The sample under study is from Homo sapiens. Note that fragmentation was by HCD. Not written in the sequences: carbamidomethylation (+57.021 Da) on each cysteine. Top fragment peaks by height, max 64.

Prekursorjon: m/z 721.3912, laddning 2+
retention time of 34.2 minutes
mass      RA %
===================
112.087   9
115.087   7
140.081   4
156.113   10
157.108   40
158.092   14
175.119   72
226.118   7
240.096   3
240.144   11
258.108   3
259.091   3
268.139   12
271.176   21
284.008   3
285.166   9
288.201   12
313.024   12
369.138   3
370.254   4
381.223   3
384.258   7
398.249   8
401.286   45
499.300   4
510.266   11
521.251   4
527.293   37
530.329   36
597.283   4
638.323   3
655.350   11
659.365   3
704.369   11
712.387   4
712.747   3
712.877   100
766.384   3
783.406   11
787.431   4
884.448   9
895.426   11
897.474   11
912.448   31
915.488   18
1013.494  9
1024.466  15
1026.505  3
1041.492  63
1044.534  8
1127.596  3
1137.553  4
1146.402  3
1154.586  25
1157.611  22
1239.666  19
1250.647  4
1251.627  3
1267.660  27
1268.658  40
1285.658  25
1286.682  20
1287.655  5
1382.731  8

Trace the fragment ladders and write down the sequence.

The 2+ precursor ion, m/z 721.3912, has neutral mass 1440.768 Da.

Reading from the C-terminal end, the y series starts at water plus a proton (19.018):
y1 175.119: +156.101 = R
y2 288.201: +113.082 = L/I
y3 401.286: +113.085 = L/I
y4 530.329: +129.043 = E
y5 659.365: +129.036 = E
y6 787.431: +128.066 = Q
y7 915.488: +128.057 = Q
y8 1044.534: +129.046 = E
y9 1157.611: +113.077 = L/I
y10 1285.658: +128.047 = Q
What remains between the final y ion and the whole peptide (MH+)? 156.12 = R

In the b series, reading runs from the N-terminus and begins at a proton (1.007):
b2 285.166: +284.159 = possibly Q + R
b3 398.249: +113.083 = L/I
b4 527.293: +129.044 = E
b5 655.350: +128.057 = Q
b6 783.406: +128.056 = Q
b7 912.448: +129.042 = E
b8 1041.492: +129.044 = E
b9 1154.586: +113.094 = L/I
b10 1267.660: +113.074 = L/I
Taking water and the last b ion from MH+ leaves 156.10 = R

The match is RQLEQQEEILR (calculated mass 1440.768 Da). Telling L from I takes more than these masses.

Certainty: 99%
Assigned peaks:
mz,ion
175.12,y1
288.20,y2
401.29,y3
530.33,y4
659.37,y5
787.43,y6
915.49,y7
1044.53,y8
1157.61,y9
1285.66,y10
285.17,b2
398.25,b3
527.29,b4
655.35,b5
783.41,b6
912.45,b7
1041.49,b8
521.25,b8 2+
1154.59,b9
1267.66,b10
157.11,y1-H2O
158.09,y1-NH3
271.18,y2-NH3
384.26,y3-NH3
897.47,y7-H2O
1026.51,y8-H2O
1268.66,y10-NH3
268.14,b2-NH3
381.22,b3-NH3
510.27,b4-NH3
638.32,b5-NH3
766.38,b6-NH3
895.43,b7-NH3
1024.47,b8-NH3
1137.55,b9-NH3
1250.65,b10-NH3
370.25,a3
499.30,a4
1013.49,a8
1239.67,a10
712.39,precursor-H2O 2+
712.88,precursor-NH3 2+
240.10,internal EQ-H2O
258.11,internal EQ
259.09,internal EE
112.09,Imm-R-NH3